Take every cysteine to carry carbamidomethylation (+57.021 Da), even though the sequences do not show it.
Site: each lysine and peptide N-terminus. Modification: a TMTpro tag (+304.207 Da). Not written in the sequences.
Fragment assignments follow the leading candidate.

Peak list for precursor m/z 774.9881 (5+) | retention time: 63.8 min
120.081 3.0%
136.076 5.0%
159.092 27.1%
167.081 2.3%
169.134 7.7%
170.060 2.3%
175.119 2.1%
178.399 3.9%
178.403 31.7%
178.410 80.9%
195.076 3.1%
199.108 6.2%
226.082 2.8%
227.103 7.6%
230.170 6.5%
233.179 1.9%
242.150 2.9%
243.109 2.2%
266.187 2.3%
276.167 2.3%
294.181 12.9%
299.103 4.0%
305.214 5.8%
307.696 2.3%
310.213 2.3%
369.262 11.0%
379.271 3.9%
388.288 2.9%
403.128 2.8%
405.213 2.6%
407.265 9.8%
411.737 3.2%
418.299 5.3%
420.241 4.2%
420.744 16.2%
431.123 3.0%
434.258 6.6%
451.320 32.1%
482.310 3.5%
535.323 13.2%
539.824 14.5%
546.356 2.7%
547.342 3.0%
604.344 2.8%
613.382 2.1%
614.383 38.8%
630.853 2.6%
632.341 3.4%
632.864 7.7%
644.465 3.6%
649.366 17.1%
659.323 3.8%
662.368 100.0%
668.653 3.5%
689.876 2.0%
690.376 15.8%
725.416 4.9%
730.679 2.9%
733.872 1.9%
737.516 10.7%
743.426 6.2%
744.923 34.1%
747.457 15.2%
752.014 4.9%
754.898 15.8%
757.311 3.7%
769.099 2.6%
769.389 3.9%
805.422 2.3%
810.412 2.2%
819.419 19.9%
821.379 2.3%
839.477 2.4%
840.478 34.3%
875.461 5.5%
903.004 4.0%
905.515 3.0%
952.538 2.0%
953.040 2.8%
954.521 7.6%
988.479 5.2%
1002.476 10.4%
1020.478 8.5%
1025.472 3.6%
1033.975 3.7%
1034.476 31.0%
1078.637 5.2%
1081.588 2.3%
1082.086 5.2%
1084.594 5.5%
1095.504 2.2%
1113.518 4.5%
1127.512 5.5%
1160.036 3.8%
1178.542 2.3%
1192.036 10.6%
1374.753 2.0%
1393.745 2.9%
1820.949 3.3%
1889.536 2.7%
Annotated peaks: 451.320 y1 | 614.383 y2 | 307.696 y2 2+ | 743.426 y3 | 840.478 y4 | 420.744 y4 2+ | 954.521 y5 | 744.923 y10 2+ | 737.516 b1 | 369.262 b1 2+ | 482.310 b3 2+ | 1078.637 b4 | 539.824 b4 2+ | 632.864 b5 2+ | 690.376 b6 2+ | 754.898 b7 2+ | 819.419 b8 2+ | 1034.476 b12 2+ | 1127.512 b13 2+ | 1192.036 b14 2+ | 725.416 y3-H2O | 411.737 y4-H2O 2+ | 1374.753 y9-NH3 | 810.412 b8-H2O 2+ | 1025.472 b12-H2O 2+ | 199.108 PE-CO internal | 227.103 PE internal | 242.150 IQ internal | 243.109 QN internal | 294.181 PPV internal | 310.213 PVI internal | 407.265 PPVI internal | 431.123 EM[Oxidation]D[Dehydrated]G internal | 535.323 PPVIQ internal | 649.366 PPVIQN internal | 136.076 Imm-Y | 159.092 Imm-W | 305.214 whole tag
Candidate peptides:
  KPEDWDEEM[Oxidation]D[Dehydrated]GEWEPPVIQNPEYK 45%
  KPEDWDEEM[Oxidation]DGE[Dehydrated]WEPPVIQNPEYK 30%
  KPEDWDEE[Dehydrated]M[Oxidation]DGEWEPPVIQNPEYK 15%
Too few site-determining ions to place the modification firmly.
Protein match: Calreticulin (CALR, P27797); Position in protein: 249-272

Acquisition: Origin (species): Homo sapiens. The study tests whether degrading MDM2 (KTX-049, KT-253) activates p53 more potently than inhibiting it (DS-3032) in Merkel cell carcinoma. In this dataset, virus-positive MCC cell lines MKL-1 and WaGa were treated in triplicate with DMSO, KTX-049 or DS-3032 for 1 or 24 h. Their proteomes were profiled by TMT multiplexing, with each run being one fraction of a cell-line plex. The enzyme used for digestion was trypsin. The instrument was Orbitrap Fusion Lumos, and the fragmentation method was HCD.